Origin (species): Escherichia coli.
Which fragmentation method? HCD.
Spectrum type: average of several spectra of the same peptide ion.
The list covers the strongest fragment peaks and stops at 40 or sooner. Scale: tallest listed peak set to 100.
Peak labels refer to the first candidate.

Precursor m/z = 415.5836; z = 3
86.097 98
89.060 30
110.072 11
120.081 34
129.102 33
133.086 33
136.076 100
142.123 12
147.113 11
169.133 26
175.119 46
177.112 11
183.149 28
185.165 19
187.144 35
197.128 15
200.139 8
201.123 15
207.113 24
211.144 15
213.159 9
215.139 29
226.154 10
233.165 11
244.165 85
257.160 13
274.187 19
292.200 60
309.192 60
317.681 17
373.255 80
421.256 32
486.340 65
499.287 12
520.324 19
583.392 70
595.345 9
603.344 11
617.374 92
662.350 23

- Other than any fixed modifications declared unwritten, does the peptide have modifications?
  No, none.

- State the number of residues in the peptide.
  11 residues in total.

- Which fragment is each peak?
  86.097: Imm-L/I, 136.076: Imm-Y, 175.119: y1, 183.149: int PL-CO, 185.165: int LV-CO, 200.139: b2, 211.144: int PL, 213.159: int LV, 257.160: y2-NH3, 274.187: y2, 292.200: y5(2+), 373.255: y3, 486.340: y4, 499.287: b5, 583.392: y5, 662.350: b6

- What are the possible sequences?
  AKEIGYPLVVR
Est. probability: 99%